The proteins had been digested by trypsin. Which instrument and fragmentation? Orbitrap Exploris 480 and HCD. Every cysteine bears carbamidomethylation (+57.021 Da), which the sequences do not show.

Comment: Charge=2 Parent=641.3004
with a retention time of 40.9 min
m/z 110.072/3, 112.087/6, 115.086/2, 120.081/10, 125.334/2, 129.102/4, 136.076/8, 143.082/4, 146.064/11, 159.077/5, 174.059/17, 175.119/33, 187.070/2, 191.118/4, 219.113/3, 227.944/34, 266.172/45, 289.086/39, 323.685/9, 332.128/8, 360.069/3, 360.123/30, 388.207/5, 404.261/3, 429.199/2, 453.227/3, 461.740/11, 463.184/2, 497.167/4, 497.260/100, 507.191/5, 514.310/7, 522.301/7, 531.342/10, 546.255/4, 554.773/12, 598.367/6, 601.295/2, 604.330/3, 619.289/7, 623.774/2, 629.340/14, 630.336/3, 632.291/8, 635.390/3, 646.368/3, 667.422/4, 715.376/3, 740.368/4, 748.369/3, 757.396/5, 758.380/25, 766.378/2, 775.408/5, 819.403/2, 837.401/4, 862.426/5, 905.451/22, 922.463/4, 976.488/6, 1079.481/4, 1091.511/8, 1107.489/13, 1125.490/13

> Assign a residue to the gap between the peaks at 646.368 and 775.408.
That is a gap of 129.040, so it matches glutamate (E) (residue mass 129.043).

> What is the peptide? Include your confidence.
[+42.0106]-MDAFEDTVRR
Estimated probability: 99%

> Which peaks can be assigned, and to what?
[(112.09, "Imm-R-NH3"), (120.08, "Imm-F"), (146.06, "a1+"), (159.08, "int. DA-CO"), (174.06, "b1+"), (175.12, "y1+"), (187.07, "int. DA"), (191.12, "int. AF-CO"), (219.11, "int. AF"), (289.09, "b2+"), (323.69, "y5++"), (332.13, "a3+"), (360.12, "b3+"), (388.21, "y6++"), (453.23, "y7-NH3++"), (461.74, "y7++"), (463.18, "int. DAFE"), (497.26, "y8++"), (507.19, "b4+"), (514.31, "y4-NH3+"), (531.34, "y4+"), (546.26, "y9-NH3++"), (554.77, "y9++"), (629.34, "y5-NH3+"), (632.29, "parent-H2O++"), (646.37, "y5+"), (757.40, "y6-H2O+"), (758.38, "y6-NH3+"), (775.41, "y6+"), (905.45, "y7-NH3+"), (976.49, "y8-NH3+"), (1079.48, "a9+"), (1091.51, "y9-NH3+"), (1107.49, "b9+")]

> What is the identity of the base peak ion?
The ion y8++ accounts for m/z 497.260: the last 8 residues (AFEDTVRR), charge 2+.

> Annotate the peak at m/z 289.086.
Identity of m/z 289.086: b2+ - the first 2 residues (MD), charge 1+.

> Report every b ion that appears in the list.
b1, b2, b3, b4 and b9.

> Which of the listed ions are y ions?
y1, y4, y5, y6, y7, y8 and y9.